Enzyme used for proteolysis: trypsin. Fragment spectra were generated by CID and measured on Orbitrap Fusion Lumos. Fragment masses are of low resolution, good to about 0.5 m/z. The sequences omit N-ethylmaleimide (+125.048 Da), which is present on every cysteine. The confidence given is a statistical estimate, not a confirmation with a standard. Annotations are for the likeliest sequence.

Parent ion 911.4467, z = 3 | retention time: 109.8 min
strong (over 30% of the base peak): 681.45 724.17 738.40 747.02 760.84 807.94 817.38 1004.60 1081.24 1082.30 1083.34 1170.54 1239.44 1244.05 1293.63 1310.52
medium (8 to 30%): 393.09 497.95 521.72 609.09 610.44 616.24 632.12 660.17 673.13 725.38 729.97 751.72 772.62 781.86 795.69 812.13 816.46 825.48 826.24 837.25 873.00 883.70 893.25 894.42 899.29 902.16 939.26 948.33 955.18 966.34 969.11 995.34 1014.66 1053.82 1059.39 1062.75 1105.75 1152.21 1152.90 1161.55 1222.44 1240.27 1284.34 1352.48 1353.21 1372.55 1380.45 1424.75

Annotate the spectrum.
393.09: y3 +FVK, 609.09: y5 +SE, 724.17: y6 +D, 837.25: y7 +L, 966.34: y8 +E, 1081.24: y9 +D, 1239.44: y11 +SA, 1352.48: y12 +L, 825.48: y15^2 +PTV, 1083.34: b10, 1380.45: b13 +PTV, 747.02: b14^2 +L, 826.24: b16^2 +SA, 883.70: b17^2 +D, 1004.60: b19^2 +EL, 1105.75: b21^2 +DS, 1170.54: b22^2 +E, 1244.05: b23^2 +F, 1293.63: b24^2 +V, 632.12: b12-H2O^2, 738.40: b14-H2O^2, 781.86: b15-H2O^2, 817.38: b16-H2O^2, 1161.55: b22-H2O^2, 1082.30: y9 13C, 1240.27: y11 13C

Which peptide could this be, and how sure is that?
QVSMHIAAMNPTVLSADELDSEFVK (confidence 0.99)

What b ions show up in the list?
b10, b13, b14, b16, b17, b19, b21, b22, b23 and b24.

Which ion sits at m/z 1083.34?
The m/z 1083.34 peak is b10, meaning the first 10 residues (QVSMHIAAMN), charge 1+.

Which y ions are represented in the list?
y3, y5, y6, y7, y8, y9, y11, y12 and y15.